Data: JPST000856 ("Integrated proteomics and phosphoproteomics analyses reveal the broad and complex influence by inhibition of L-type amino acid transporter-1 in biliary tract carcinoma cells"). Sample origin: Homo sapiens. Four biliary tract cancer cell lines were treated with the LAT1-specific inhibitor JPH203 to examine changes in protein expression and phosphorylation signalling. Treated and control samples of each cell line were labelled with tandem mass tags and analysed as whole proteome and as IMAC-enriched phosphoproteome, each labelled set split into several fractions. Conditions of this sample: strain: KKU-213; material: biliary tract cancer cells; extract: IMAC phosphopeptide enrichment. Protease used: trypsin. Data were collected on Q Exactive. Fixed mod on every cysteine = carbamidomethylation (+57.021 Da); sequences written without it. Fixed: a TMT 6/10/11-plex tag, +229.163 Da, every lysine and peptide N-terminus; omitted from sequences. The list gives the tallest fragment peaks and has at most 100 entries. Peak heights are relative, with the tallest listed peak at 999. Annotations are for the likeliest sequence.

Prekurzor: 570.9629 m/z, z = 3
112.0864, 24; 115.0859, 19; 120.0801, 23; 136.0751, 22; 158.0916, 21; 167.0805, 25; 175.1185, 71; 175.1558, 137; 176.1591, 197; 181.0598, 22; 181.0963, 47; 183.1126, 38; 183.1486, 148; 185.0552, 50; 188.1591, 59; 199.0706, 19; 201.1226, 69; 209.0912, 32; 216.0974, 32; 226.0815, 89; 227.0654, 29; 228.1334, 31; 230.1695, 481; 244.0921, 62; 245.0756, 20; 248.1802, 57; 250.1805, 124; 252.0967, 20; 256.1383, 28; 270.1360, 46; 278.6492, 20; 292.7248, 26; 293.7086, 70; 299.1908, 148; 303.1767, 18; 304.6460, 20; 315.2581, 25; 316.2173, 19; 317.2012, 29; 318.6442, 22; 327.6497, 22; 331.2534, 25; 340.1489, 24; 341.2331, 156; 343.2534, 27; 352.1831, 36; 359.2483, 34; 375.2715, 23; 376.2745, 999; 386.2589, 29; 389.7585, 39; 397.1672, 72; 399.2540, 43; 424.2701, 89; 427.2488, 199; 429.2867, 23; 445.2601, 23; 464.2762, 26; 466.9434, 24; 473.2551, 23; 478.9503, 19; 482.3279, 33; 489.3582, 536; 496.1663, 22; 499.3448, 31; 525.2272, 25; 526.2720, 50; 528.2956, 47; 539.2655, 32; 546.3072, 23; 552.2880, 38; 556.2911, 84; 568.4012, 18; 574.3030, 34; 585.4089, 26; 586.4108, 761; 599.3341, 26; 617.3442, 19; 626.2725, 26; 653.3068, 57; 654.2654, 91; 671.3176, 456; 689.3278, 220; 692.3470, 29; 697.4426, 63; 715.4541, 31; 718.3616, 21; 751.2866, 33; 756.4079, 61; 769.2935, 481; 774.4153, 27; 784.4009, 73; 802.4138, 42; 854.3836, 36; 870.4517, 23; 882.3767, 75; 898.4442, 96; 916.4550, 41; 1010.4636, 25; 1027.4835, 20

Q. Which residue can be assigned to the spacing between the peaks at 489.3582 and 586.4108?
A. The separation is 97.0526, consistent with proline (P) at residue mass 97.0528.

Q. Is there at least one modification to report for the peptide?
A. Yes, it has phosphorylation on S1.

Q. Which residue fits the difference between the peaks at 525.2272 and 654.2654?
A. Here the gap is 129.0382, a match for glutamate (E) with its residue mass of 129.0426.

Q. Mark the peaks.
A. 376.2745 is y1 | 489.3582 is y2 | 586.4108 is y3 | 293.7086 is y3++ | 715.4541 is y4 | 397.1672 is b1 | 525.2272 is b2 | 654.2654 is b3 | 769.2935 is b4 | 882.3767 is b5 | 359.2483 is y1-NH3 | 568.4012 is y3-H2O | 697.4426 is y4-H2O | 427.2488 is b2-H3PO4 | 556.2911 is b3-H3PO4 | 671.3176 is b4-H3PO4 | 751.2866 is b4-H2O | 784.4009 is b5-H3PO4 | 898.4442 is b6-H3PO4 | 1027.4835 is b7-H3PO4 | 626.2725 is a3 | 854.3836 is a5 | 216.0974 is int. NE-CO | 226.0815 is int. NE-H2O | 227.0654 is int. ED-H2O | 228.1334 is int. LN | 244.0921 is int. NE | 245.0756 is int. ED | 230.1695 is whole tag

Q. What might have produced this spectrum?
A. S(ph)QEDLNEPIK (0.99)

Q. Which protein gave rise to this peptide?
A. CLIP-associating protein 1 (CLASP1, Q7Z460), residues 1196 to 1205.